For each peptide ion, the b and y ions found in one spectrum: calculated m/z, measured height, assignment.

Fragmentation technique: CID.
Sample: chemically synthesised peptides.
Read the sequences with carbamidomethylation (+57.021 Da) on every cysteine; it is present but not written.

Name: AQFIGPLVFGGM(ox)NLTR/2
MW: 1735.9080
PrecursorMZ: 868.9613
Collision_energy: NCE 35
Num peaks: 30
276.167 40 y2
347.171 200 b3
389.251 40 y3
460.255 120 b4
503.294 40 y4
517.277 110 b5
610.826 70 y11++
639.337 140 y12++
650.329 30 y5
695.879 260 y13++
707.350 110 y6
727.414 70 b7
764.372 460 y7
769.413 539 y14++
826.482 500 b8
833.443 10 y15++
911.440 979 y8
973.551 240 b9
1010.509 200 y9
1030.572 80 b10
1087.594 30 b11
1123.593 20 y10
1220.646 699 y11
1234.629 40 b12
1277.667 999 y12
1348.672 10 b13
1390.751 150 y13
1461.756 60 b14
1537.820 50 y14
1562.804 40 b15

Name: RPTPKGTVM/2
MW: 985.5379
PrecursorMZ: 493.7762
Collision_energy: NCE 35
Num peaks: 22
150.058 100 y1
226.634 80 b4++
249.127 360 y2
254.161 839 b2
268.149 40 y5++
319.193 100 b6++
350.174 60 y3
355.209 819 b3
367.199 40 y7++
369.716 280 b7++
407.196 100 y4
415.726 140 y8++
419.251 899 b8++
452.262 200 b4
535.291 40 y5
580.357 999 b5
632.344 200 y6
637.378 420 b6
733.391 100 y7
738.426 420 b7
830.444 180 y8
837.494 140 b8

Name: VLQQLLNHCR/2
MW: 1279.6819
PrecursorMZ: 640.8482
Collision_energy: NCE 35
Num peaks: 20
213.160 53 b2
335.150 400 y2
341.218 160 b3
406.713 13 y6++
469.277 146 b4
470.743 67 y7++
472.209 493 y3
534.772 559 y8++
553.792 40 b9++
582.361 306 b5
586.251 999 y4
591.314 573 y9++
695.445 146 b6
699.336 959 y5
809.488 80 b7
812.420 506 y6
940.478 613 y7
946.547 293 b8
1068.537 240 y8
1106.578 120 b9

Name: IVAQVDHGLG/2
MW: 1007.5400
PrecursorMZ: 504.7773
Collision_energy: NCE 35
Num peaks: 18
213.160 300 b2
284.197 50 b3
299.153 20 y6++
383.204 50 y4
398.701 140 y8++
410.719 60 b8++
412.255 60 b4
448.235 50 y9++
467.261 719 b9++
498.231 80 y5
511.324 20 b5
597.299 140 y6
626.351 40 b6
725.358 110 y7
763.410 20 b7
796.395 999 y8
820.431 70 b8
895.463 40 y9

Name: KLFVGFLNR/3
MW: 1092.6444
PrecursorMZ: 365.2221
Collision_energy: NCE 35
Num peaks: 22
121.597 20 b2++
175.119 70 y1
201.627 220 y3++
242.186 10 b2
244.665 30 b4++
273.176 200 b5++
275.161 450 y4++
289.162 539 y2
303.672 280 y5++
346.710 519 b6++
353.206 80 y6++
389.255 260 b3
402.246 999 y3
403.252 559 b7++
426.740 20 y7++
460.274 50 b8++
483.282 10 y8++
488.323 230 b4
545.345 689 b5
549.314 180 y4
606.336 90 y5
692.413 310 b6

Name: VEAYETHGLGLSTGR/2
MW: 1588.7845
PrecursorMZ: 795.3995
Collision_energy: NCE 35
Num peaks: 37
229.118 29 b2
232.140 29 y2
300.155 44 b3
333.188 44 y3
420.220 176 y4
444.198 29 b8++
449.249 73 y9++
463.219 29 b4
499.773 59 y10++
500.740 73 b9++
529.251 29 b10++
533.304 88 y5
564.294 147 y11++
585.793 44 b11++
590.326 367 y6
592.261 73 b5
629.309 88 b12++
645.826 220 y12++
679.833 59 b13++
681.344 999 y13++
693.309 59 b6
703.410 235 y7
708.344 514 b14++
745.865 132 y14++
760.431 735 y8
830.368 191 b7
887.389 88 b8
897.490 485 y9
998.538 367 y10
1000.473 235 b9
1057.495 73 b10
1127.580 250 y11
1170.579 162 b11
1257.611 59 b12
1290.644 88 y12
1361.681 29 y13
1415.680 44 b14

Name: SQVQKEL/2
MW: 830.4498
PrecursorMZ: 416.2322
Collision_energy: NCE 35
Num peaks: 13
132.102 110 y1
216.098 669 b2
261.145 40 y2
308.687 10 y5++
315.166 240 b3
350.685 240 b6++
372.716 40 y6++
389.239 380 y3
443.225 150 b4
517.298 350 y4
571.320 90 b5
616.366 999 y5
700.362 450 b6

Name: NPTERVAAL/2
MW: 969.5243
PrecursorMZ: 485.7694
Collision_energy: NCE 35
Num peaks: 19
203.139 350 y2
212.103 200 b2
274.176 40 y3
313.151 40 b3
349.185 30 b6++
373.245 40 y4
380.222 190 y7++
384.704 260 b7++
420.222 999 b8++
428.748 979 y8++
442.193 40 b4
529.346 140 y5
598.294 70 b5
658.388 270 y6
697.363 140 b6
759.436 300 y7
768.400 430 b7
839.437 230 b8
856.489 20 y8

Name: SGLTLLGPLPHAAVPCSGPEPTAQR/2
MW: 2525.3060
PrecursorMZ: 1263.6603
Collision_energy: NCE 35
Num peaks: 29
572.315 120 y5
798.410 30 y7
837.904 70 y16++
852.519 20 b9
855.432 40 y8
942.464 60 y9
971.484 160 y19++
1028.026 30 y20++
1084.568 20 y21++
1086.631 90 b11
1102.495 20 y10
1135.092 20 y22++
1157.668 100 b12
1191.634 20 y23++
1199.547 999 y11
1228.705 160 b13
1298.616 140 y12
1327.773 440 b14
1369.653 190 y13
1440.690 160 y14
1577.749 40 y15
1584.857 10 b16
1671.889 10 b17
1674.802 390 y16
1728.910 10 b18
1787.886 10 y17
1884.938 60 y18
1941.960 120 y19
1955.005 50 b20

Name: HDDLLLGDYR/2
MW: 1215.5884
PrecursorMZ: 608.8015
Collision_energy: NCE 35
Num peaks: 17
253.093 120 b2
338.182 999 y2
368.120 80 b3
453.209 30 y3
481.204 110 b4
482.759 20 y8++
510.231 140 y4
594.288 180 b5
623.315 170 y5
707.372 180 b6
736.399 160 y6
764.394 30 b7
849.483 120 y7
879.421 899 b8
964.510 260 y8
1042.484 10 b9
1079.537 180 y9

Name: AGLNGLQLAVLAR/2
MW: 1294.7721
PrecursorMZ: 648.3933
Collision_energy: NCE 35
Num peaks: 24
242.150 50 b3
246.156 200 y2
356.193 90 b4
359.240 709 y3
385.748 10 y7++
413.214 40 b5
442.290 10 y8++
458.309 619 y4
526.298 130 b6
527.822 140 y10++
529.346 619 y5
584.364 120 y11++
612.875 50 y12++
642.430 470 y6
654.357 40 b7
767.441 150 b8
770.488 999 y7
838.478 230 b9
883.572 200 y8
937.547 370 b10
940.594 430 y9
1050.631 160 b11
1054.637 180 y10
1121.668 100 b12

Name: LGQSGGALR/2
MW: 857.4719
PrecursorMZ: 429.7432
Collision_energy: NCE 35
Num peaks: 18
171.113 120 b2
175.119 120 y1
237.145 30 y5++
288.203 150 y2
299.171 270 b3
344.690 599 y7++
359.240 80 y3
373.201 40 y8++
386.203 210 b4
416.262 220 y4
443.225 80 b5
473.283 659 y5
500.246 10 b6
560.315 999 y6
571.283 20 b7
684.367 40 b8
688.374 120 y7
745.395 240 y8

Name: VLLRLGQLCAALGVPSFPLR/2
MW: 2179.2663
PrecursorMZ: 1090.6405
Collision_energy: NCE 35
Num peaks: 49
385.256 110 y3
482.345 120 b4
528.814 10 y10++
532.324 110 y4
562.834 30 b10++
564.332 30 y11++
595.429 40 b5
598.353 30 b11++
619.356 50 y5
644.348 30 y12++
652.450 100 b6
654.895 40 b12++
683.405 30 b13++
700.890 80 y13++
716.409 999 y6
732.940 30 b14++
764.919 50 y14++
780.509 100 b7
781.466 50 b15++
793.430 50 y15++
815.477 210 y7
824.982 60 b16++
849.972 20 y16++
872.499 450 y8
893.593 160 b8
898.516 50 b17++
928.022 220 y17++
947.043 60 b18++
984.564 150 y18++
985.583 340 y9
1003.585 80 b19++
1041.106 90 y19++
1053.624 200 b9
1056.620 290 y10
1124.661 150 b10
1127.657 320 y11
1195.698 230 b11
1287.688 509 y12
1308.782 190 b12
1365.803 230 b13
1400.772 320 y13
1464.872 969 b14
1528.830 140 y14
1561.925 40 b15
1585.852 410 y15
1648.957 120 b16
1698.936 360 y16
1796.025 250 b17
1893.078 20 b18